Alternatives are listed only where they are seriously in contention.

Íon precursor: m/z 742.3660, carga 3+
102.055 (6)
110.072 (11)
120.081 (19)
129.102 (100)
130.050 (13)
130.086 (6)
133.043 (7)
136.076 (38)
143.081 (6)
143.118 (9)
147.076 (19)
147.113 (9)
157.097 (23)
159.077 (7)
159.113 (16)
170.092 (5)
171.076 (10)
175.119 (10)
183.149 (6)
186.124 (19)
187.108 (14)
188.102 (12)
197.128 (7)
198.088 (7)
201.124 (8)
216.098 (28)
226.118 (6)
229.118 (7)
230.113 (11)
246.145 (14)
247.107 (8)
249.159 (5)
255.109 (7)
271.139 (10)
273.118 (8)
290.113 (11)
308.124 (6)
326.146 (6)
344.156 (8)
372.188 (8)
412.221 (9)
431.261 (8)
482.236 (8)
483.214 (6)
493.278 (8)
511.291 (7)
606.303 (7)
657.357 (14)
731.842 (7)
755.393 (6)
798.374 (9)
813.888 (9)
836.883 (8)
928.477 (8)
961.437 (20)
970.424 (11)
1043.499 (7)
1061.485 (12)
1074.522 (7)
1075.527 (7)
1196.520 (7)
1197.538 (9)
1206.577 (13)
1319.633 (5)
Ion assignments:
mz,ion
147.076,y1
246.145,y2
431.261,y4
657.357,y6
928.477,y8
1206.577,y10
813.888,y14^2
157.097,b2
271.139,b3
372.188,b4
130.050,y1-NH3
229.118,y2-NH3
1075.527,y20-H2O^2
482.236,b6-H2O
483.214,b6-NH3
129.102,a2
159.077,int TG
186.124,int GK
188.102,int NT-CO
198.088,int NT-H2O
216.098,int NT
230.113,int TGA
255.109,int NTG-H2O
273.118,int NTG
290.113,int GSY-H2O
308.124,int GSY
344.156,int NTGA
412.221,int PEGK
511.291,int PEGKV
102.055,E immonium
136.076,Y immonium
Likeliest peptide: GVNTGAVGSYIYDRDPEGKVQ (99%)
Modifications: none
Molecular formula: C96H149N27O34
Precursor mass error: +0.1 ppm
Intensity explained: 61%
Cleavages seen: 10 of 20
Source protein: Cysteine-rich protein 2 (CRIP2, P52943)
Organism: Homo sapiens

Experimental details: Taxonomy: Homo sapiens. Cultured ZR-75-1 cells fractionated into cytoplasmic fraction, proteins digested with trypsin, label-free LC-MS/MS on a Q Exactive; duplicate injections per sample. Experimental condition: strain: ZR-75-1; material: cultured breast cancer cells; health: breast carcinoma cell line; method: label-free LC-MS/MS, Q Exactive. Acquired with HCD fragmentation.